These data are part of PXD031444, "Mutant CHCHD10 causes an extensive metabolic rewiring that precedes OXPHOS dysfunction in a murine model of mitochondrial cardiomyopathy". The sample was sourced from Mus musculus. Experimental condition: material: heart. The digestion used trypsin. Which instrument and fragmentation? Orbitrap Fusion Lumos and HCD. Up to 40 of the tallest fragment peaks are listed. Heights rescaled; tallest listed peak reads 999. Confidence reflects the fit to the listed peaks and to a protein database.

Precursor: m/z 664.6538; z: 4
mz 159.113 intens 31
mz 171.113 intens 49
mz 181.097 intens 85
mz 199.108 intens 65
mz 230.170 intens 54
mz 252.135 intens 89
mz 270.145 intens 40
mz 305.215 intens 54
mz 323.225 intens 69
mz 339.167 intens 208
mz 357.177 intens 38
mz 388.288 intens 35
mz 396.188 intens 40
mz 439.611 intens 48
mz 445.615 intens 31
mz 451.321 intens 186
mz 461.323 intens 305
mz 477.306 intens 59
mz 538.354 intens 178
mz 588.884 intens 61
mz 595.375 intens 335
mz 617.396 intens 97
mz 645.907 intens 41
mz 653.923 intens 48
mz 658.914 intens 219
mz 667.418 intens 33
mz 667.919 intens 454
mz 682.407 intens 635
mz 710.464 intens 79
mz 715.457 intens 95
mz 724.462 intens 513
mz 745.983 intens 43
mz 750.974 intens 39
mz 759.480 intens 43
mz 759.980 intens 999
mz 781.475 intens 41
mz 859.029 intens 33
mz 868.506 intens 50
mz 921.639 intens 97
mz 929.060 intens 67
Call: [+304.2071]-AK[+304.2071]IPGTGTLAPTASVSGSK[+304.2071] (prob. 99%)
Mods: a TMTpro tag on the N-terminus, a TMTpro tag on K2 and a TMTpro tag on K19
Formula: C99[13C]21H206N24[15N]6O35
Matched intensity: 85%
Bond coverage: 13 of 18
Species: Mus musculus
Precursor neutral mass: 2654.586 Da
Ion assignments: 171.113 int(PT-CO), 181.097 int(PT-H2O), 199.108 int(PT), 252.135 int(APT-H2O), 270.145 int(APT), 305.215 tag ion, 357.177 int(PTAS), 451.321 y1, 461.323 b3^2+, 538.354 y2, 588.884 b6^2+, 595.375 y3, 617.396 b7^2+, 658.914 b8-H2O^2+, 667.919 b8^2+, 682.407 y4, 715.457 b9-H2O^2+, 724.462 b9^2+, 750.974 b10-H2O^2+, 759.980 b10^2+, 781.475 y5, 859.029 b12^2+, 868.506 y6, 921.639 b3, 929.060 b14-H2O^2+